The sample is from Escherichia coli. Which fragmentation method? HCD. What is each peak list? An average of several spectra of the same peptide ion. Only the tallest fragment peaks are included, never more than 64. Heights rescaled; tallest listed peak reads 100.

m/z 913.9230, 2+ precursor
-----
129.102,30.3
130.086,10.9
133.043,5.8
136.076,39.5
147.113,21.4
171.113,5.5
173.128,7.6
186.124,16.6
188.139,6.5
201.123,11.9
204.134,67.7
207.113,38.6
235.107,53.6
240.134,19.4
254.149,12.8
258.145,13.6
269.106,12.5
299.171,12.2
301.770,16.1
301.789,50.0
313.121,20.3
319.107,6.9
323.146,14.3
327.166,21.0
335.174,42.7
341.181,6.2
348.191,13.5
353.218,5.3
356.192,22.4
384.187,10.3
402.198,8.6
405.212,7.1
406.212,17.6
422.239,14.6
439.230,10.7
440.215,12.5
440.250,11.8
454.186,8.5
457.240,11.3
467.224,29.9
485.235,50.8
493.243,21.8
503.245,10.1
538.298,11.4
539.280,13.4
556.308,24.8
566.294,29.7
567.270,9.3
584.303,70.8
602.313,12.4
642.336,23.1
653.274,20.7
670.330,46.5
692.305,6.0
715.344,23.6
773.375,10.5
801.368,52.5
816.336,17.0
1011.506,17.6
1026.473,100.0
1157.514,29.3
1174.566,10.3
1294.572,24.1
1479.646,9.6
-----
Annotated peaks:
- y1+ +K, 147.113
- y2+ +G, 204.134
- y3+ +M, 335.174
- y4+ +A, 406.212
- y5+ +S, 493.243
- y6+ +C[+57.0215], 653.274
- y7+ +Y, 816.336
- y9+ +PL, 1026.473
- y10+ +M, 1157.514
- y11+ +H, 1294.572
- y13+ +GQ, 1479.646
- b2+ +AY, 235.107
- b3+ +I, 348.191
- b4+ +G, 405.212
- b6+ +QH, 670.330
- b7+ +M, 801.368
- b9+ +PL, 1011.506
- b10+ +Y, 1174.566
- y1-H2O+, 129.102
- y1-NH3+, 130.086
- y2-H2O+, 186.124
- a2+, 207.113
- a6+, 642.336
- a7+, 773.375
- int IG, 171.113
- int HM, 269.106
- int IGQ, 299.171
- int C[+57.0215]SA, 319.107
- int GQH, 323.146
- int GQHM, 454.186
- int PLYC[+57.0215]SA, 692.305
- imm C(cam), 133.043
- imm Y, 136.076
Peptide: AYIGQHMPLYC[+57.0215]SAMGK (99%)
Monoisotopic mass: 1825.8314 Da | Explained intensity: 58% | Species: Escherichia coli | Order not fixed by the main ion series: A1-Y2, P8-L9